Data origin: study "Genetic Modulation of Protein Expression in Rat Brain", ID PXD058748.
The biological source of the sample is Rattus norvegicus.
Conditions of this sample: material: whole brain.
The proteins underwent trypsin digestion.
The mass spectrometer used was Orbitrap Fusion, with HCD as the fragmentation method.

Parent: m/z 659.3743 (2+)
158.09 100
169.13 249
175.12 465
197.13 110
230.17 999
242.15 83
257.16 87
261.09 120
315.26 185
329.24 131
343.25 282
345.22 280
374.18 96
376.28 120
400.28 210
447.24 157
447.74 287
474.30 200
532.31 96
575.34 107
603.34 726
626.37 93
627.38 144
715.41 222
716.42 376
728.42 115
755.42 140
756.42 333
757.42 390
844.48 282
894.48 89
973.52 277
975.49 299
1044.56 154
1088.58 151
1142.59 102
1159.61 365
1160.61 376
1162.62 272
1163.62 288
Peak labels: 158.09 y1-NH3, 175.12 y1, 230.17 intact tag, 242.15 internal LQ, 257.16 y2-NH3, 261.09 internal ME, 315.26 a1, 343.25 b1, 345.22 y3, 374.18 internal MEL, 474.30 b2, 575.34 a3, 603.34 b3, 715.41 y6, 716.42 b4, 844.48 b5, 973.52 b6, 975.49 y8, 1044.56 b7
Rank 1: (tmt)-LMELQEAVR, probability 0.99
Theoretical neutral mass: 1316.7325 Da; Share of listed intensity explained: 56%; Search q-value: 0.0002; Observed mass: 1316.734 Da